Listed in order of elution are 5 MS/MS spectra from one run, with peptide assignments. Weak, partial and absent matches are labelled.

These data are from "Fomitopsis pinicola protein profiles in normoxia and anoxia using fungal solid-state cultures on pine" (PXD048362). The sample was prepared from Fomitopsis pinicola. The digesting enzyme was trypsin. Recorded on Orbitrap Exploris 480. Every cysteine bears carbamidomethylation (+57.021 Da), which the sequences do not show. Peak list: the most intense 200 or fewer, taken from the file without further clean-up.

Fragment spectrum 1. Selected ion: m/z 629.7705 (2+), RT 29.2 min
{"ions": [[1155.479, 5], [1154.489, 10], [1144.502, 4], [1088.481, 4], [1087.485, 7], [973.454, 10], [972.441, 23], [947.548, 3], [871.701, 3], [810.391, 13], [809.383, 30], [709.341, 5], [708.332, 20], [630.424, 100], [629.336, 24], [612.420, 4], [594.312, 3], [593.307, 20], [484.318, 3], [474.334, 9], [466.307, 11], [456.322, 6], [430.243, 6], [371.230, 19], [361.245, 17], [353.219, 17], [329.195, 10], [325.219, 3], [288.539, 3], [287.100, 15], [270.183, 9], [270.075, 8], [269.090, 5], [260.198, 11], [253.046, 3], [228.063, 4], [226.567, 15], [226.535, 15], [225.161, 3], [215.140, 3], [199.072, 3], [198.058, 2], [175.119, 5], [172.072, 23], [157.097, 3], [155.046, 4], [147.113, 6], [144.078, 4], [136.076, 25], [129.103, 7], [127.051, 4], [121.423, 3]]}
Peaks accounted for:
* 175.119 = y1 +R
* 329.195 = y3 +GP
* 430.243 = y4 +T
* 593.307 = y5 +Y
* 708.332 = y6 +D
* 809.383 = y7 +T
* 972.441 = y8 +Y
* 1087.485 = y9 +D
* 1144.502 = y10 +G
* 172.072 = b2 +NG
* 287.100 = b3 +D
* 155.046 = b2-NH3
* 269.090 = b3-H2O
* 270.075 = b3-NH3
* 144.078 = a2
* 136.076 = immonium Y
* 594.312 = y5 isotope
* 709.341 = y6 isotope
* 810.391 = y7 isotope
* 1088.481 = y9 isotope
Suggested sequence: NGDYTDYTGPR
Estimated probability: 0.99
Not ruled out: none
Modified residues: none | Calculated mass: 1257.5262 Da | Intensity explained: 41% | Bond coverage: 9 of 10 | Order taken from the database: G9-P10

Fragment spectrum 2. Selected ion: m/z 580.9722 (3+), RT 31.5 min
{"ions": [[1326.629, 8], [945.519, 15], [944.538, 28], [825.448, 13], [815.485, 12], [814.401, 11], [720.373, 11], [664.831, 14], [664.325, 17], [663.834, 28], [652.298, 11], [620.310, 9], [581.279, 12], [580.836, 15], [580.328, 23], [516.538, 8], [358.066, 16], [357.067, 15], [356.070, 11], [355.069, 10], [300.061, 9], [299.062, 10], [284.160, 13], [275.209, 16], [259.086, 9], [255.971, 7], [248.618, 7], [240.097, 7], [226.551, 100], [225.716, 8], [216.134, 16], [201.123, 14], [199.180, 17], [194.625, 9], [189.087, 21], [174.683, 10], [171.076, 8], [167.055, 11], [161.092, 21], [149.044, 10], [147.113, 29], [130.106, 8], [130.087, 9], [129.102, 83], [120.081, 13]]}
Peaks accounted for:
* 147.113 = y1 +K
* 275.209 = y2 +K
* 825.448 = y7
* 620.310 = y11++
* 1326.629 = y12 +S
* 663.834 = y12++
* 720.373 = y13++ +I
* 189.087 = b2 +TS
* 129.102 = y1-H2O
* 130.087 = y1-NH3
* 171.076 = b2-H2O
* 284.160 = b3-H2O
* 161.092 = a2
* 130.106 = y1-H2O isotope
Suggested sequence: TSLISGDLEGKYSDKK
Estimated probability: 0.90
Not ruled out: none
Modified residues: none | Calculated mass: 1739.8941 Da | Intensity explained: 37% | Bond coverage: 7 of 15 | Source protein: Voltage-dependent ion-selective channel (FOMPIDRAFT_1024988, S8DWK0) | Location: 55-70 | Order taken from the database: T1-S2, G6-E9, G10-D14

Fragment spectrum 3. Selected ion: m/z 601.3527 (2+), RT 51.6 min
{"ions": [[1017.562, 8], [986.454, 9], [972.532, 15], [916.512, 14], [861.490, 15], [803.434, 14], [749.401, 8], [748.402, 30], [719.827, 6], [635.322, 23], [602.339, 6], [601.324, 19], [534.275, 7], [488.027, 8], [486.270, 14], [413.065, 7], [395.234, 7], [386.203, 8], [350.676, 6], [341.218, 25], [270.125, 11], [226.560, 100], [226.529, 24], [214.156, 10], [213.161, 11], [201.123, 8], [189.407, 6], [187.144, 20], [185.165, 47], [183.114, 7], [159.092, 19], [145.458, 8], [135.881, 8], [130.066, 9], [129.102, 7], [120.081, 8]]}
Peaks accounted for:
* 534.275 = y4
* 635.322 = y5 +T
* 748.402 = y6 +L
* 861.490 = y7 +I
* 213.161 = b2 +IV
* 341.218 = b3 +Q
* 129.102 = y1-H2O
* 386.203 = y3-NH3
* 972.532 = y8-NH3
* 486.270 = y8-H2O++
* 185.165 = a2
* 749.401 = y6 isotope
Suggested sequence: IVQILTMQQK
Estimated probability: 0.99
Not ruled out: none
Modified residues: none | Calculated mass: 1200.6900 Da | Intensity explained: 38% | Bond coverage: 5 of 9 | Source protein: Bax inhibitor family protein (FOMPIDRAFT_1023245, S8EEA3) | Location: 323-332 | Order taken from the database: I1-V2, M7-K10

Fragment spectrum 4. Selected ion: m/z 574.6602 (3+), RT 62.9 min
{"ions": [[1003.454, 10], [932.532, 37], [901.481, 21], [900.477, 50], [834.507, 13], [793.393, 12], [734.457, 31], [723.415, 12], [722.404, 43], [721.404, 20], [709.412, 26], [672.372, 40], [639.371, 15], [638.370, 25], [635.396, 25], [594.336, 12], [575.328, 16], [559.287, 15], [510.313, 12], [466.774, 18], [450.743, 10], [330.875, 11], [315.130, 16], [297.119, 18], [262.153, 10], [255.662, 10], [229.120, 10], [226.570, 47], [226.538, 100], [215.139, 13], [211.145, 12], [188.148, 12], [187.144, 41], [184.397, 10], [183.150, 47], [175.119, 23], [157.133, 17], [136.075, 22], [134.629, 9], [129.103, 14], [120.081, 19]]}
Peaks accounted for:
* 175.119 = y1 +R
* 510.313 = y4 +VHV
* 255.662 = y4++
* 638.370 = y5 +Q
* 709.412 = y6 +A
* 559.287 = b5
* 672.372 = b6 +L
* 900.477 = b8 +ID
* 450.743 = b8++
* 639.371 = y5 isotope
* 901.481 = b8 isotope
Suggested sequence: SIRSDLIDLAQVHVR
Estimated probability: 0.99
Not ruled out: none
Modified residues: none | Calculated mass: 1720.9584 Da | Intensity explained: 27% | Bond coverage: 7 of 14 | Source protein: Phosphoglycerate mutase-like protein (FOMPIDRAFT_1133438, S8DQI7) | Location: 65-79 | Order taken from the database: S1-D5, I7-D8, V12-V14

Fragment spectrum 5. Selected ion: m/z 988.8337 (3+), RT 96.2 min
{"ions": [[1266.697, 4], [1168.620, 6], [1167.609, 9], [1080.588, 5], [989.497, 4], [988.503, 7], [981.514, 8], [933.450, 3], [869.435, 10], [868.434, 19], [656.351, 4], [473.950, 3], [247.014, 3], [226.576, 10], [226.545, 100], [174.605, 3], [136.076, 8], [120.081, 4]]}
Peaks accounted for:
* 868.434 = y8
* 981.514 = y9 +L
* 1080.588 = y10 +V
* 1167.609 = y11 +S
* 1266.697 = y12 +V
* 120.081 = immonium F
* 136.076 = immonium Y
* 869.435 = y8 isotope
* 1168.620 = y11 isotope
Suggested sequence: M(+15.99)SNILDKPLESSFGYVSVLPGAFSAYR
Estimated probability: 0.60
Not ruled out: none